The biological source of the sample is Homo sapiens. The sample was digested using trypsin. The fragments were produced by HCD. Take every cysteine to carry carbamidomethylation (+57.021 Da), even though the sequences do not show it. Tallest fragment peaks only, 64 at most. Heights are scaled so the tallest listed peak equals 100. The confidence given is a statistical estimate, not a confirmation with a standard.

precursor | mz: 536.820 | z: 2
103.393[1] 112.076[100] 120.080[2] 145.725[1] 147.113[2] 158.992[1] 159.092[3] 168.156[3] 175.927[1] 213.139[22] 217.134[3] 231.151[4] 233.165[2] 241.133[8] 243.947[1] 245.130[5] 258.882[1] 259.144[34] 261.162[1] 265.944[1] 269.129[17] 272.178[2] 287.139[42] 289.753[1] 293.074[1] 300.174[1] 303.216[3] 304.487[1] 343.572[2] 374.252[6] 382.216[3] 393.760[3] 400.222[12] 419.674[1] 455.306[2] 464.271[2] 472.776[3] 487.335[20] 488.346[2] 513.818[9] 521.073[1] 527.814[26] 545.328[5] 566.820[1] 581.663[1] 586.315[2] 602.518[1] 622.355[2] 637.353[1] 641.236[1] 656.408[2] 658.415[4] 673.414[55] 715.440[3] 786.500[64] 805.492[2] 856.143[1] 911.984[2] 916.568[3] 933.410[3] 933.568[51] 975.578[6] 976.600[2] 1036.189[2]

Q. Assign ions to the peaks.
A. 112.076 a1, 120.080 imm F, 147.113 y1, 159.092 imm W, 233.165 int(FL-CO), 259.144 a2, 261.162 int(FL), 269.129 b2-H2O, 287.139 b2, 303.216 y2, 374.252 y3, 382.216 b3-H2O, 400.222 b3, 487.335 y4, 527.814 prec-H2O 2+, 673.414 y5, 786.500 y6, 933.568 y7

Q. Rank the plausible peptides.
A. (+42.01)-PFLWLARK - confident

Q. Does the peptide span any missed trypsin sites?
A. Missed sites: 1, after R7.

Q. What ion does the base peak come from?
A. The peak at m/z 112.076 is assigned to a1, which represents the first residue (P), charge 1+, minus CO.

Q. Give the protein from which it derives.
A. GTP-binding nuclear protein Ran (RAN, P62826), residues 160 to 167.